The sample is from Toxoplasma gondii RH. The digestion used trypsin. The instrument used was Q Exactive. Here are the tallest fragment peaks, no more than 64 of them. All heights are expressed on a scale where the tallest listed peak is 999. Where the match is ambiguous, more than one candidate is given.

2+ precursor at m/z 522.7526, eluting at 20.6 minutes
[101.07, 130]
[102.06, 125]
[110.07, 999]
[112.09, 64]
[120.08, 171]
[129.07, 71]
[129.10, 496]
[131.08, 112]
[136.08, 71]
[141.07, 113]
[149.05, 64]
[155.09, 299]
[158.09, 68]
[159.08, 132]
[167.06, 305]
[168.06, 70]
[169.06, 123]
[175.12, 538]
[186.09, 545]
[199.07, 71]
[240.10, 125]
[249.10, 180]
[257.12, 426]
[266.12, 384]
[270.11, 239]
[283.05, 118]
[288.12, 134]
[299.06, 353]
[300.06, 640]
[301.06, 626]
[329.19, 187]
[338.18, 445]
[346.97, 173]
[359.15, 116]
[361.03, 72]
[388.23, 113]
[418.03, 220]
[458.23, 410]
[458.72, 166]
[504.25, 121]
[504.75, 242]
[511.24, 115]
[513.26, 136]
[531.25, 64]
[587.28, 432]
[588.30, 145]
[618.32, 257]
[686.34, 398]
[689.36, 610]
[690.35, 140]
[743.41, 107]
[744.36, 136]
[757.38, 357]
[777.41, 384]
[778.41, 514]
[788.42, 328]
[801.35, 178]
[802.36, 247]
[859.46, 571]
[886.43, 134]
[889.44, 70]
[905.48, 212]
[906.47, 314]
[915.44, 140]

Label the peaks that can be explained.
y1 +R (175.12) | y3 +GP (329.19) | y6 +VEE (686.34) | y7 +A (757.38) | y8 +E (886.43) | b2 +AS (159.08) | b3 +E (288.12) | b4 +A (359.15) | b5 +V (458.23) | b6 +E (587.28) | y1-NH3 (158.09) | b2-H2O (141.07) | b3-H2O (270.11) | a2 (131.08) | immonium E (102.06) | immonium R-NH3 (112.09)

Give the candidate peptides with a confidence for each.
ASEAVEEGPR (very strong, 99%)